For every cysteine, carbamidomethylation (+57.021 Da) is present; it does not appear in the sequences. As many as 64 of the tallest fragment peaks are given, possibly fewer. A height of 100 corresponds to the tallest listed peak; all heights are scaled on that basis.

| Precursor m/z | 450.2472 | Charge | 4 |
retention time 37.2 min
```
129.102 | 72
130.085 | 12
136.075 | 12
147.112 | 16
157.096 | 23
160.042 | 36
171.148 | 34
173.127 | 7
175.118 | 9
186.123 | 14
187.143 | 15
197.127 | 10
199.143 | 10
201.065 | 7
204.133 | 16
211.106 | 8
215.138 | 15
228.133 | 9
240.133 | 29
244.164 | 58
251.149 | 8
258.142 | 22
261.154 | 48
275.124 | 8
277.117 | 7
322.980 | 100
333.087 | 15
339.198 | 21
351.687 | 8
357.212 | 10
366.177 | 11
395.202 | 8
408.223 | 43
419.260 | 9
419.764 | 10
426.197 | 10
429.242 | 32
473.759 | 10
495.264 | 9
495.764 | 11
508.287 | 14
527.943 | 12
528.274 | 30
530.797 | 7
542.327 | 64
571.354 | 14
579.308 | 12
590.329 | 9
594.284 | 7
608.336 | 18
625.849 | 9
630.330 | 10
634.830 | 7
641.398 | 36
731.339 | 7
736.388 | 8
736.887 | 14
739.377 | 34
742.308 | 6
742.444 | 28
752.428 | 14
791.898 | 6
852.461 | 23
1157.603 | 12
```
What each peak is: y1 147.112, y2 204.133, y3 261.154, y4 408.223, y6 608.336, y7 739.377, y8 852.461, y9²⁺ 495.264, y11 1157.603, y11²⁺ 579.308, y14²⁺ 736.388, b2 199.143, b9²⁺ 473.759, y1-H2O 129.102, y1-NH3 130.085, y2-H2O 186.123, y6-H2O 590.329, y12-H2O²⁺ 634.830, y15-NH3²⁺ 791.898, b12-H2O²⁺ 630.330, a2 171.148, y9²⁺ isotope 495.764
Candidate: VVQGKEPAHLMSLFGGK
How sure: very strong, 99%
Modified residues: none
Error: -0.6 ppm
Matched intensity: 36%
Cleavages seen: 11 of 16
Observed mass: 1796.960 Da
Residues whose order the peaks leave open: G4-E6, P7-A8, S12-L13

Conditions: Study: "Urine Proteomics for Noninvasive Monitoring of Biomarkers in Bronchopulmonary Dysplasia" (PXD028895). The sample was obtained from Homo sapiens. Experimental condition: material: urine; time: within 72 hours of birth; extract: MStern Blotting tryptic digest. Digestion of the proteins employed trypsin. The mass spectrometer used was Q Exactive, with HCD as the fragmentation method.